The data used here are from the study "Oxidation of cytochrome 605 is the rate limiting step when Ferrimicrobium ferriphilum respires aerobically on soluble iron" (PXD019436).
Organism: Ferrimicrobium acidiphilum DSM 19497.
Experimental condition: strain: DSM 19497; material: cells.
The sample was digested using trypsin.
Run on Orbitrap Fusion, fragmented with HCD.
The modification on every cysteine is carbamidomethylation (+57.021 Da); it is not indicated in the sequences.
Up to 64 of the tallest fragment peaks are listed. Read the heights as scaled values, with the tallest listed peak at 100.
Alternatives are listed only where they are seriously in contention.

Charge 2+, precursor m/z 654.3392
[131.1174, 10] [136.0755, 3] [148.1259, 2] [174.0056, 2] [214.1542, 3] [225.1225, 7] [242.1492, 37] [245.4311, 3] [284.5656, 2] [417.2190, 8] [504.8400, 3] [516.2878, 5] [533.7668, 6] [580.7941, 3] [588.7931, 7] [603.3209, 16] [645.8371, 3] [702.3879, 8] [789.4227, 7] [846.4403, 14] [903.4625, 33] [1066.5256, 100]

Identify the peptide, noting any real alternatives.
LQYGGSVSVGNAR (99%)

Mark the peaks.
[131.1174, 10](?) [136.0755, 3](immonium Y) [148.1259, 2](?) [174.0056, 2](?) [214.1542, 3](a2) [225.1225, 7](b2-17) [242.1492, 37](b2) [245.4311, 3](?) [284.5656, 2](?) [417.2190, 8](y4) [504.8400, 3](?) [516.2878, 5](y5) [533.7668, 6](y11^2) [580.7941, 3](?) [588.7931, 7](y12-18^2) [603.3209, 16](y6) [645.8371, 3](?) [702.3879, 8](y7) [789.4227, 7](y8) [846.4403, 14](y9) [903.4625, 33](y10) [1066.5256, 100](y11)

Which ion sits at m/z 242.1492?
You are looking at b2 at m/z 242.1492, which corresponds to the first 2 residues (LQ), charge 1+.

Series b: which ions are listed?
b2.

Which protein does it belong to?
Triosephosphate isomerase (tpiA, A0A0D8FUA2), residues 228 to 240.